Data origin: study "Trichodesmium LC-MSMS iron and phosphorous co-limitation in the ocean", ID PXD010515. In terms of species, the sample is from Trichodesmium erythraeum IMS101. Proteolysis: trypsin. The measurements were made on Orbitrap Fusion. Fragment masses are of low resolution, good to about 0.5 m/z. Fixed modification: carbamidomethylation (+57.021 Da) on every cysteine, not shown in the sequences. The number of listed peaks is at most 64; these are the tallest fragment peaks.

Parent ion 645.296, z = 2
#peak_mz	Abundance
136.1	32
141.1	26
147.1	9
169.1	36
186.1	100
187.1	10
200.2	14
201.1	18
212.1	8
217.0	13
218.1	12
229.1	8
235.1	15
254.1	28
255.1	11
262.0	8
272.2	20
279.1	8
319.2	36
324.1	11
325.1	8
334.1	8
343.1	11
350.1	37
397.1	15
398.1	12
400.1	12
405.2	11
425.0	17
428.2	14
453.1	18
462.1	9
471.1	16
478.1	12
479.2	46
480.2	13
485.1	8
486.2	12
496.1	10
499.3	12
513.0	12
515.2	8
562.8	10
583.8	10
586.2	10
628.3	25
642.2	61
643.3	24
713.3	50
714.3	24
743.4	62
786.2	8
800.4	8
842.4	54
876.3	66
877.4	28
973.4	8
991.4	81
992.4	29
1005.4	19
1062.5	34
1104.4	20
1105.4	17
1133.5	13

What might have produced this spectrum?
1) ANIDYAYCTAK (very high, 99%)

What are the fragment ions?
- imm. Y, 136.1
- y1, 147.1
- b2-NH3, 169.1
- b2, 186.1
- y2-H2O, 200.2
- y2-NH3, 201.1
- y2, 218.1
- y3, 319.2
- b4-NH3, 397.1
- y4-NH3, 462.1
- y4, 479.2
- y4 isotope, 480.2
- y8++, 496.1
- y5, 642.2
- y5 isotope, 643.3
- y6, 713.3
- y6 isotope, 714.3
- y7, 876.3
- y7 isotope, 877.4
- y8-H2O, 973.4
- y8, 991.4
- y8 isotope, 992.4
- y9, 1104.4
- y9 isotope, 1105.4

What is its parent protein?
Small ribosomal subunit protein uS3 (rpsC, Q110B3), residues 182 to 192.

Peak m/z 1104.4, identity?
The ion y9 gives the peak at m/z 1104.4; it corresponds to the last 9 residues (IDYAYCTAK), charge 1+.

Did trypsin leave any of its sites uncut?
Missed cleavages: none.

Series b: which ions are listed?
b2.